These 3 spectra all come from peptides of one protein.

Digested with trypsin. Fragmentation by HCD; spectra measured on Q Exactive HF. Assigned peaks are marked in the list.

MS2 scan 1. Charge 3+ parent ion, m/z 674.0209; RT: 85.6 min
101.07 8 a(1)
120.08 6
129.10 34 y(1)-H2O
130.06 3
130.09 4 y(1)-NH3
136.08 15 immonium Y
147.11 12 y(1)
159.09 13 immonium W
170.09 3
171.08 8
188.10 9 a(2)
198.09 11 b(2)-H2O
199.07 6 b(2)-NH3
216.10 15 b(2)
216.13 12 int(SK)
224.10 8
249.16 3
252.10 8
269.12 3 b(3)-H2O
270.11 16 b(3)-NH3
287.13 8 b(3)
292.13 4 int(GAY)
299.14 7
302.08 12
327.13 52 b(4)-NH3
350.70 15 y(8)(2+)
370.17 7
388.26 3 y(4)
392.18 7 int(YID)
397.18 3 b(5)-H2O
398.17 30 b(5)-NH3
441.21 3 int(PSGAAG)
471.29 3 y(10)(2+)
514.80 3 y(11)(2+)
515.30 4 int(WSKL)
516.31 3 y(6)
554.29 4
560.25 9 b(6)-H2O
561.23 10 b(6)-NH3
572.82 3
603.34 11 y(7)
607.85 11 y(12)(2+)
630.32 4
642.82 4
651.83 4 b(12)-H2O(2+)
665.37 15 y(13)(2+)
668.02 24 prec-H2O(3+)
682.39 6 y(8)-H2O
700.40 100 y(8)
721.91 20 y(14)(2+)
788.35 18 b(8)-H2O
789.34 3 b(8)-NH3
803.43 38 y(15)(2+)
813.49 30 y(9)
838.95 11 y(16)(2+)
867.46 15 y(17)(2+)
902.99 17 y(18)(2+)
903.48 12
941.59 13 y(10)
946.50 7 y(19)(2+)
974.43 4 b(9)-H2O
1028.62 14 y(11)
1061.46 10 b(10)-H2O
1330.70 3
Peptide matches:
- QSAGAYIDWSKLPSGAAGIK, probability 0.99

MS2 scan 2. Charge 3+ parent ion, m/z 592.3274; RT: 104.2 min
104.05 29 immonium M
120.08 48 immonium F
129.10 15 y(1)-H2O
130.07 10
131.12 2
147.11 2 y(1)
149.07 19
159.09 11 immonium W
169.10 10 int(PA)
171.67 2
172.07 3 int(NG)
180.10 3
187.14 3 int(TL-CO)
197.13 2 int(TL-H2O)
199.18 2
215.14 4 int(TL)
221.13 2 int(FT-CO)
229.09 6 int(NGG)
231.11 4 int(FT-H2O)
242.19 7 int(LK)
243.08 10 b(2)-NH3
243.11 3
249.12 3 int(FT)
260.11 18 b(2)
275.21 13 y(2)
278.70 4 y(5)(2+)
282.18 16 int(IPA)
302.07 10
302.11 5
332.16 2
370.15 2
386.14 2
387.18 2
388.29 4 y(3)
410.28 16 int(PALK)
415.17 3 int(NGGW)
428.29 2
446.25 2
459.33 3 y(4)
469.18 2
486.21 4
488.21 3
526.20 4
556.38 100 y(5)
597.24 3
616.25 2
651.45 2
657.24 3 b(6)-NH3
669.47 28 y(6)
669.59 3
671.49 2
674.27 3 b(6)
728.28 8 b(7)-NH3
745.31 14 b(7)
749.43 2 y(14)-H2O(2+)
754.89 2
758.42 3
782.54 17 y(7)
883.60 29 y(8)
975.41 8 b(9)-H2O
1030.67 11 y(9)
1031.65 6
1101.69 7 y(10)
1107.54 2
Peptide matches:
- MQNGGWAFTLIPALKK, probability 0.99

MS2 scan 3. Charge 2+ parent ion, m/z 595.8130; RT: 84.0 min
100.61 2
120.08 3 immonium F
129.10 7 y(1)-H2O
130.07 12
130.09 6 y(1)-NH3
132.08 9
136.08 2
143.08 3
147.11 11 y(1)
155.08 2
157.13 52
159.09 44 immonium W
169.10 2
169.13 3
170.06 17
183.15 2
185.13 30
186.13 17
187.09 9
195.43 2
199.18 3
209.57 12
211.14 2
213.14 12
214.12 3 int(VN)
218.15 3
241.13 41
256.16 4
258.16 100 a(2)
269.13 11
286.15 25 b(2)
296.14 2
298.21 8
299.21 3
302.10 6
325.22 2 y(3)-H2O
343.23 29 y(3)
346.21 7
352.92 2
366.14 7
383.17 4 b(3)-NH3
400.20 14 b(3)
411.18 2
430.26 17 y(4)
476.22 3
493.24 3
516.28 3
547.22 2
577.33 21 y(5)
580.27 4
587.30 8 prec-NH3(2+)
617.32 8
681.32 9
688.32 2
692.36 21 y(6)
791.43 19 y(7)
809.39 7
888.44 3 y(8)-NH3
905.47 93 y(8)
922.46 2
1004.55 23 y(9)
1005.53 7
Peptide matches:
- WVNVDFSPVK, probability 0.99

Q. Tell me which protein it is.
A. PTS mannose family transporter subunit IID (BSQ49_11155, A0A3S6QRF2, Liquorilactobacillus hordei).

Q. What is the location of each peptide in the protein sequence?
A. MQNGGWAFTLIPALKK (31-46), WVNVDFSPVK (200-209), QSAGAYIDWSKLPSGAAGIK (215-234).

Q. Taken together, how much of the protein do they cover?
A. The covered part amounts to 46 of 304 residues (15%).